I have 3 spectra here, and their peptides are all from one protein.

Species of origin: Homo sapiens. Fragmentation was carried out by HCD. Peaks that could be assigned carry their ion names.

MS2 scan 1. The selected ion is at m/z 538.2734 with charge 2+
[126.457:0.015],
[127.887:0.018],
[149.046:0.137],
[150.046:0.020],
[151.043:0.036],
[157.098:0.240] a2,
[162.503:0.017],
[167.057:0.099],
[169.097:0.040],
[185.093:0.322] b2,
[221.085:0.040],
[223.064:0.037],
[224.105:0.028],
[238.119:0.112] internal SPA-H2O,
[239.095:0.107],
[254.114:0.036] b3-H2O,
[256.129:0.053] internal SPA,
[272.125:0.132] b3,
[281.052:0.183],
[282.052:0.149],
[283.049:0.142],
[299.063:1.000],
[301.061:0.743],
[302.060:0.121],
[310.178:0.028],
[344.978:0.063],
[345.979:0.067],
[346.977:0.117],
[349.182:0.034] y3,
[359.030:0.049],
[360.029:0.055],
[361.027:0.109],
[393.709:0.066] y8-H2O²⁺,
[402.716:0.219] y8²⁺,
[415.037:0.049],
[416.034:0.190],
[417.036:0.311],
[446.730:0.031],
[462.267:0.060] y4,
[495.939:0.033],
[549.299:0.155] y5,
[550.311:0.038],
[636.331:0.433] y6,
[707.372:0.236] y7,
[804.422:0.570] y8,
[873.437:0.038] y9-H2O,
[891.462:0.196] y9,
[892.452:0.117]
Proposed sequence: SPSPASSISSR (confidence 99%)

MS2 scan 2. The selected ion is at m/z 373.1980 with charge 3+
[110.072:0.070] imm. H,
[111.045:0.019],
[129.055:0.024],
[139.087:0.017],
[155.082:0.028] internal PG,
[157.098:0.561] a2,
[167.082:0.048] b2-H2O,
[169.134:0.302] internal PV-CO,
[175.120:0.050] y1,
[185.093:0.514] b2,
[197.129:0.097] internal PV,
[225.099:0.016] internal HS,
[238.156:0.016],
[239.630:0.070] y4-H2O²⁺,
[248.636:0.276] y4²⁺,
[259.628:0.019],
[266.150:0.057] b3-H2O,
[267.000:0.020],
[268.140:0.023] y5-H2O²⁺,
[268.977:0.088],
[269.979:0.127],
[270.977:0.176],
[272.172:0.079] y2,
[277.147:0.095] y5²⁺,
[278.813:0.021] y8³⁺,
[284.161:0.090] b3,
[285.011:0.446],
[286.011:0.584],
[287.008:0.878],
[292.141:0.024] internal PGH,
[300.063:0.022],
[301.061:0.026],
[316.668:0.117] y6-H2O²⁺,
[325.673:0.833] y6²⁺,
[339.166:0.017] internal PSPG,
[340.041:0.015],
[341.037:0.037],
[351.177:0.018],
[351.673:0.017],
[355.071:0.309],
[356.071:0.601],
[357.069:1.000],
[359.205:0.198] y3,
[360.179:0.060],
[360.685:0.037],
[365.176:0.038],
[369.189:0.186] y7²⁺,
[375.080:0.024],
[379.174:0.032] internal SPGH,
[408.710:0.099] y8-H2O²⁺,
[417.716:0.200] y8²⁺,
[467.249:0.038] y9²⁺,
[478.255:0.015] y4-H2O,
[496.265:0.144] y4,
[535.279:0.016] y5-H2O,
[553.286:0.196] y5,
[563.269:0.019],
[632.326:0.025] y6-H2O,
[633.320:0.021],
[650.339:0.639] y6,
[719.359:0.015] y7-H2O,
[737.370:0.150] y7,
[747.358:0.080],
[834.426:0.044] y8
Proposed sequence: SPVPSPGHSPR (confidence 99%)

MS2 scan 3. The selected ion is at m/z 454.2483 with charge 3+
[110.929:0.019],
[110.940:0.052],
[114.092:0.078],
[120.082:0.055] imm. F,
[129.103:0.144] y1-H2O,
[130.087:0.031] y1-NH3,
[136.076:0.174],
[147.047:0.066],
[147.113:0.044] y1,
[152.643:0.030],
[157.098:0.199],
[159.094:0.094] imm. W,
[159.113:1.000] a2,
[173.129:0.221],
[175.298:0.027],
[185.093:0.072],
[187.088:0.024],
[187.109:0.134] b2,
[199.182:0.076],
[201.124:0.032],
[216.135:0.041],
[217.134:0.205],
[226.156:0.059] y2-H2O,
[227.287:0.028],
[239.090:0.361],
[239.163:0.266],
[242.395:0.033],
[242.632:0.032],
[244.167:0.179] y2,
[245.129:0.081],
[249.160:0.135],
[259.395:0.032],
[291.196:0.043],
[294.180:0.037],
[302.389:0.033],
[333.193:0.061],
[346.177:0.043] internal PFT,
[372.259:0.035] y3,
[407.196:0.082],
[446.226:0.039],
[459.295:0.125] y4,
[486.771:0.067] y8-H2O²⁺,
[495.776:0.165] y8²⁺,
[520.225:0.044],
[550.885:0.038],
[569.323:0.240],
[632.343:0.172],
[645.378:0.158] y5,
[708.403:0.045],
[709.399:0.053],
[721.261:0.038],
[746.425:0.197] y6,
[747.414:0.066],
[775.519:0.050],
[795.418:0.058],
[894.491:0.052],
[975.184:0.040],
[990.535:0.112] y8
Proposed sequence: SVPSPFTWSKPK (confidence 99%)

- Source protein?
  Nuclear factor of activated T-cells, cytoplasmic 3 (NFATC3, Q12968).

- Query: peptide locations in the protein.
  SPSPASSISSR (163-173), SPVPSPGHSPR (292-302), SVPSPFTWSKPK (394-405).

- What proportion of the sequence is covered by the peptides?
  34 of 1075 residues; coverage 3%.